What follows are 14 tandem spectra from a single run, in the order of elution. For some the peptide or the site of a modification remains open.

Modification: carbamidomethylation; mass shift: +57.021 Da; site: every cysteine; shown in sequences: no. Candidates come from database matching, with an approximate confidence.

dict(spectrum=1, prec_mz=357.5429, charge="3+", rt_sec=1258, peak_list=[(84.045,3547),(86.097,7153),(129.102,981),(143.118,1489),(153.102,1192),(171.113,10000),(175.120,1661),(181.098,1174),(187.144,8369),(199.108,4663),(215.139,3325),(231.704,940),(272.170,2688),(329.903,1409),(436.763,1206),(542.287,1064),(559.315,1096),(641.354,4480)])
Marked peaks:
86.097: immonium L/I
171.113: a(2)
175.120: y(1)
181.098: b(2)-H2O
187.144: internal TI-CO
199.108: b(2)
215.139: internal TI
272.170: y(2)
436.763: y(7)^2
542.287: y(4)-NH3
559.315: y(4)
641.354: y(5)-NH3
Putative IDs:
- TPTIVMRPR (99%)
PTMs: none
Matched intensity: 83%
Order taken from the database: T1-P2, T3-V5, M6-R7

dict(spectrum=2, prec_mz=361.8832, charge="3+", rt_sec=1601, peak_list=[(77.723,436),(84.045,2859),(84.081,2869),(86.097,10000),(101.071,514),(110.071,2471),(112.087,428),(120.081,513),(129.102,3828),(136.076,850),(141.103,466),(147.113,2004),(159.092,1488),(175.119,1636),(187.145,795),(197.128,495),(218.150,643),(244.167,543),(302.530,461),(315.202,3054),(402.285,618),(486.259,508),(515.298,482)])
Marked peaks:
84.045: immonium E-H2O
84.081: immonium K-NH3
86.097: immonium L/I
129.102: y(1)-H2O
147.113: y(1)
197.128: internal VP
218.150: y(2)
315.202: y(3)
486.259: b(4)
Putative IDs:
- KLDELAVPAK (90%)
PTMs: none
Matched intensity: 69%
Order taken from the database: K1-E4, L5-V7

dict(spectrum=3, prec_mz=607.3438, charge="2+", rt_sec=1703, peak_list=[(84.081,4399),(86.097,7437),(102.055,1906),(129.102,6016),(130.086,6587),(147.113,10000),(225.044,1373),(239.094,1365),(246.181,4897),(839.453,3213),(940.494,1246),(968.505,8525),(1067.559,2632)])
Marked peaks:
84.081: immonium K-NH3
86.097: immonium L/I
102.055: a(1)
129.102: y(1)-H2O
130.086: y(1)-NH3
147.113: y(1)
246.181: y(2)
839.453: b(7)
968.505: b(8)
1067.559: b(9)
Putative IDs:
- EERPITLEVK (90%)
PTMs: none
Matched intensity: 93%
Order taken from the database: E1-L7

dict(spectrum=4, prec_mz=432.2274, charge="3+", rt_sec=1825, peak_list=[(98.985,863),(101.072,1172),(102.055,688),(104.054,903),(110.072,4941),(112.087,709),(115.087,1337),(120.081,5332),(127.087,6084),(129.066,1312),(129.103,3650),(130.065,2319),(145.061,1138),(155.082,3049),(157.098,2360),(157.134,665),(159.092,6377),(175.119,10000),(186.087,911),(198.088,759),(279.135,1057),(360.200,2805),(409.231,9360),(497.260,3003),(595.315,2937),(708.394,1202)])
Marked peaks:
101.072: immonium Q
110.072: immonium H
112.087: immonium R-NH3
129.103: a(2)
145.061: internal GS
157.098: b(2)
159.092: immonium W
175.119: y(1)
409.231: y(3)
595.315: y(4)
708.394: y(5)
Putative IDs:
- VGSGSAQLWPHR (90%)
PTMs: none
Matched intensity: 59%
Order taken from the database: V1-G2, S3-Q7, P10-H11

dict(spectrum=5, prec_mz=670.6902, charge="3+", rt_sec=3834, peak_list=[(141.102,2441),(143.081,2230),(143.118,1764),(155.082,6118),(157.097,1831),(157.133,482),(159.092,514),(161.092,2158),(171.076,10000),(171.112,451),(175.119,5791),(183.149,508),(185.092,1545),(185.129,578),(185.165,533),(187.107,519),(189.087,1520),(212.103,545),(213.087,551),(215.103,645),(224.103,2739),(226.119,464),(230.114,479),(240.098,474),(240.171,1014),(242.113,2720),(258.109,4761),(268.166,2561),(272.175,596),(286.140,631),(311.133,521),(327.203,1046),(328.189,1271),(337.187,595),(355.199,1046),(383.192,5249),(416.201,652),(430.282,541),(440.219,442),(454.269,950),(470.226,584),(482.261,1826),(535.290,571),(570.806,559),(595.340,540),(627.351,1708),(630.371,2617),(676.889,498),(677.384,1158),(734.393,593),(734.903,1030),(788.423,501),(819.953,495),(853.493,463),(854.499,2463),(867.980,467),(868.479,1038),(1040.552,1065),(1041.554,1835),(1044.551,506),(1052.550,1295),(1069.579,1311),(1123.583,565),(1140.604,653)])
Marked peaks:
161.092: a(2)
171.076: b(2)-H2O
175.119: y(1)
189.087: b(2)
224.103: internal SPG-H2O
242.113: internal SPG
258.109: b(3)-H2O
268.166: internal PGL
286.140: internal TSP
328.189: internal LDV
355.199: internal SPGL
383.192: internal PGLD
430.282: y(3)
482.261: internal PGLDV
535.290: y(9)^2
570.806: y(10)^2
595.340: internal PGLDVI
627.351: y(11)^2
630.371: y(5)
676.889: y(12)^2
734.393: y(13)^2
867.980: y(16)^2
1052.550: y(9)-NH3
1069.579: y(9)
1123.583: y(10)-NH3
1140.604: y(10)
Putative IDs:
- STSPGLDVIAPLNDAEVRR (99%)
PTMs: none
Matched intensity: 58%
Order taken from the database: S1-T2, P4-L6, P11-D14, A15-E16, V17-R18

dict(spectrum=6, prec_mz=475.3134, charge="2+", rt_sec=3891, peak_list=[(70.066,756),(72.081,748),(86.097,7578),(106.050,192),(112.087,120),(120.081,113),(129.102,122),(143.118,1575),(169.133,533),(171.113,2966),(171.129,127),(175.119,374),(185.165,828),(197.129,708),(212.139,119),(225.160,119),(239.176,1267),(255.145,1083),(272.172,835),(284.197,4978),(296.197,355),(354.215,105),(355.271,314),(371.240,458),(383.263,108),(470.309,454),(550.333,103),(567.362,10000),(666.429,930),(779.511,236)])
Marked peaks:
70.066: immonium P
72.081: immonium V
86.097: immonium L/I
112.087: immonium R-NH3
143.118: a(2)
169.133: internal VP-CO
171.113: b(2)
175.119: y(1)
197.129: internal VP
255.145: y(2)-NH3
272.172: y(2)
284.197: b(3)
296.197: internal VPV
354.215: y(3)-NH3
355.271: a(4)
371.240: y(3)
383.263: b(4)
470.309: y(4)
550.333: y(5)-NH3
567.362: y(5)
666.429: y(6)
779.511: y(7)
Putative IDs:
- GLLVPVVPR (99%)
PTMs: none
Matched intensity: 92%
Order taken from the database: G1-L2

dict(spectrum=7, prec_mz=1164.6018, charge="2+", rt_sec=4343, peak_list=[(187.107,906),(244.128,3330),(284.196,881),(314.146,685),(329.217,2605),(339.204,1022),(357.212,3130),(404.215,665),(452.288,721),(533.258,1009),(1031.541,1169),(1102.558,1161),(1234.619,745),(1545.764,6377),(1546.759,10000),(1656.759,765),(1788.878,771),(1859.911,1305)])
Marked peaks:
187.107: b(2)
244.128: b(3)
284.196: internal GII
314.146: internal ANQ
329.217: a(4)
339.204: b(4)-H2O
357.212: b(4)
404.215: y(4)
452.288: b(5)-H2O
533.258: y(5)
1031.541: y(10)
1102.558: y(11)
1545.764: y(15)
1546.759: y(15) M+1
1656.759: y(16)-NH3
Putative IDs:
- SVGIIANQPSQMAGTLNIEAGEK (90%)
PTMs: none
Matched intensity: 92%
Order taken from the database: S1-V2, I5-Q8, P9-M12, G14-I18, A20-K23

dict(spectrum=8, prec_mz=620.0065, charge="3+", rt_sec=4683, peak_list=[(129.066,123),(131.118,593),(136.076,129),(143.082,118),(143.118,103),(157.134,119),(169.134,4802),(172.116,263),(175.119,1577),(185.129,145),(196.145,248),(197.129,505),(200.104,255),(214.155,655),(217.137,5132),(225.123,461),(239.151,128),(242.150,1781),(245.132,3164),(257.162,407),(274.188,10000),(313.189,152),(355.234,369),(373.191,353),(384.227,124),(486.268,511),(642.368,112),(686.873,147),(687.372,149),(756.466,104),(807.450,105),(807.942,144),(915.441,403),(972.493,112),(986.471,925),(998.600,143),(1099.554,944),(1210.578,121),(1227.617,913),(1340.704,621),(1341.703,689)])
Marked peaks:
143.082: internal AA
157.134: internal LA-CO
175.119: y(1)
185.129: internal LA
200.104: internal AQ
214.155: internal IQ-CO
217.137: a(2)
242.150: internal IQ
245.132: b(2)
257.162: y(2)-NH3
274.188: y(2)
313.189: internal QLA
355.234: internal IQL
373.191: internal MIQ
384.227: internal QLAA
642.368: y(5)
686.873: b(12)^2
687.372: b(12)^2 M+1
972.493: y(8)-NH3
Putative IDs:
- LMIQLAAQFAERPDVR (90%)
PTMs: none
Matched intensity: 66%
Order taken from the database: L1-M2, I3-E11, P13-D14

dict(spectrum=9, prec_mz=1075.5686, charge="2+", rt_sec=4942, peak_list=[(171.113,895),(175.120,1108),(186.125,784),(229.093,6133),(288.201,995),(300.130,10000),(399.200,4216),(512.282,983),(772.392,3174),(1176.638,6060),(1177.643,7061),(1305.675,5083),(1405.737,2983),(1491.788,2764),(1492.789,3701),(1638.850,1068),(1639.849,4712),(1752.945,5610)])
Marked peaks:
171.113: internal AV
175.120: y(1)
229.093: b(2)
300.130: b(3)
399.200: b(4)
512.282: b(5)
1176.638: y(10)
1177.643: y(10) M+1
1305.675: y(11)
1491.788: y(13)
1492.789: y(13) M+1
1638.850: y(14)
Putative IDs:
- NNAVLFSVEPVQTTQYIAR (90%)
PTMs: none
Matched intensity: 73%
Order taken from the database: S7-V8, P10-A18

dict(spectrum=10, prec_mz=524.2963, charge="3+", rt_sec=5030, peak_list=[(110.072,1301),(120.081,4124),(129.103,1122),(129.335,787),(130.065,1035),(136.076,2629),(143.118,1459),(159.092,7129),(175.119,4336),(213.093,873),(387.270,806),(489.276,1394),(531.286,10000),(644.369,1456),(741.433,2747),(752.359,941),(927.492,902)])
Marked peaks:
120.081: immonium F
159.092: immonium W
175.119: y(1)
531.286: y(5)
644.369: y(6)
741.433: b(7)
927.492: b(8)
Putative IDs:
- FPKPSLAWLGEVAR (90%)
PTMs: none
Matched intensity: 71%
Order taken from the database: F1-A7, G10-A13

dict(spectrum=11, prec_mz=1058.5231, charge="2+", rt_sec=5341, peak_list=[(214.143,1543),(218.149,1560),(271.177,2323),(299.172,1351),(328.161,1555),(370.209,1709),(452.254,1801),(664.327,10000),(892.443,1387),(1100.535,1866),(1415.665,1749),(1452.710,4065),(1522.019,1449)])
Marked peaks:
218.149: y(2)
271.177: y(3)-H2O
299.172: b(4)
370.209: b(5)
452.254: y(4)
664.327: y(6)
892.443: y(8)
1100.535: y(10)
1415.665: y(13)
1452.710: b(15)
Putative IDs:
- AGGIAAFIDAEHALDPDYAAK (90%)
PTMs: none
Matched intensity: 86%
Order taken from the database: A1-I4, A6-I8, D9-E11, H12-A13, L14-D15, P16-D17, Y18-A19, A20-K21

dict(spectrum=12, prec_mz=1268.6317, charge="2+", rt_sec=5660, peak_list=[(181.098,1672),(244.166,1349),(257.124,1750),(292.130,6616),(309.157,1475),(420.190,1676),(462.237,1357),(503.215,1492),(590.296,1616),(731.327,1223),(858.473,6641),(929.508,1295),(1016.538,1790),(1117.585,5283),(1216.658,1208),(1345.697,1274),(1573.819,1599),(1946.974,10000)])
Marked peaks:
244.166: y(2)
257.124: internal QQ
292.130: internal YQ
420.190: internal YQQ
462.237: b(4)
503.215: internal PFEE
590.296: b(5)
731.327: internal PFEEVE
858.473: y(7)
929.508: y(8)
1016.538: y(9)
1117.585: y(10)
1216.658: y(11)
1345.697: y(12)
1573.819: y(14)
1946.974: y(17)
Putative IDs:
- AVYQQPFEEVEVTSAPELFQPK (90%)
PTMs: none
Matched intensity: 94%
Order taken from the database: A1-Q4, P6-E8, E9-V10, P16-Q20, P21-K22

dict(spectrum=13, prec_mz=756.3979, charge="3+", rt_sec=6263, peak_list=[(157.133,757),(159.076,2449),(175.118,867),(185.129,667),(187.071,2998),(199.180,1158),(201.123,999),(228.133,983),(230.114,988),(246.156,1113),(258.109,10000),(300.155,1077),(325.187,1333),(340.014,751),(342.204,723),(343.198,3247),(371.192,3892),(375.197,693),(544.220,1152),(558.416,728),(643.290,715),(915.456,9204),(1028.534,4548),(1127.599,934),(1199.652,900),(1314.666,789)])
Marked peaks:
157.133: internal AI-CO
159.076: a(2)
175.118: y(1)
185.129: internal AI
187.071: b(2)
230.114: a(3)
246.156: y(2)
258.109: b(3)
300.155: internal DAI
342.204: internal ILD
343.198: a(4)
371.192: b(4)
375.197: y(3)
915.456: y(8)
1028.534: y(9)
1127.599: y(10)
Putative IDs:
- ADAIILDLEDAVLPEAKDEAR (90%)
PTMs: none
Matched intensity: 82%
Order taken from the database: A1-D2, I5-A11, P14-D18

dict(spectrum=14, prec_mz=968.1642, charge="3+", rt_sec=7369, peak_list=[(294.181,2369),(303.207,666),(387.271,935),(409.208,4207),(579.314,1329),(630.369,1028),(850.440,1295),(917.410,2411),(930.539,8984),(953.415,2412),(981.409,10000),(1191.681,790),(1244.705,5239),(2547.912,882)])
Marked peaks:
294.181: internal VPP
387.271: y(3)
409.208: internal PPVD
579.314: internal PPVDLG
917.410: b(9)-CH4SO
930.539: y(8)
953.415: a(9)
981.409: b(9)
1244.705: y(12)
Putative IDs:
- DAM(ox)RDGYGVPPVDLGVGGSIPFIADLVR (60%)
- anything else (40%)

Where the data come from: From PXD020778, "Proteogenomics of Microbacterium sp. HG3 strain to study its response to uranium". Taxon: Microbacterium sp. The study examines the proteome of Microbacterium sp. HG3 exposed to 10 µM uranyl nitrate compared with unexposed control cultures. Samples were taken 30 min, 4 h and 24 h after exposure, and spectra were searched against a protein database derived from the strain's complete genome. The sample: strain: HG3. The proteins underwent trypsin digestion. The mass spectrometer used for acquisition was Q Exactive HF.